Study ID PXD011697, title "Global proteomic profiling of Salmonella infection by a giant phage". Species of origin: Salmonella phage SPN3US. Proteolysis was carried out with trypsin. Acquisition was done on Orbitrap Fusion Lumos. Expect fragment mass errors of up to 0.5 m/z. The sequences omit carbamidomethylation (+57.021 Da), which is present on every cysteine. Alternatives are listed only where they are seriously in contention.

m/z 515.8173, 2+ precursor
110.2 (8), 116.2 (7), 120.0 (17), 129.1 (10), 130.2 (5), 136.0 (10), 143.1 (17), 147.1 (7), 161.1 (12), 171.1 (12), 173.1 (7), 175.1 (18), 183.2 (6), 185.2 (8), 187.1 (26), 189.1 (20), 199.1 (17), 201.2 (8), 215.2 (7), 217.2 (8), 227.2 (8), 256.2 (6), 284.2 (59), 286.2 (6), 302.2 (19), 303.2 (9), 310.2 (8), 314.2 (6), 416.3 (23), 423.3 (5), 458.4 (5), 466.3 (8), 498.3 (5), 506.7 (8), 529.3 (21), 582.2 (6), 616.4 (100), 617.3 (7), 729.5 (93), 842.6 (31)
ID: STILSLIQR (prob. 65%); or STLLSLIQR (prob. 30%)
Annotation (top candidate): y5 at 616.4, y6 at 729.5, b3-H2O at 284.2, y7 at 842.6, y3 at 416.3, y4 at 529.3, b2 at 189.1, b3 at 302.2, y1 at 175.1, b2-H2O at 171.1, a2 at 161.1, y2 at 303.2, p-H2O 2+ at 506.7, y5 M+1 at 617.3, y2-NH3 at 286.2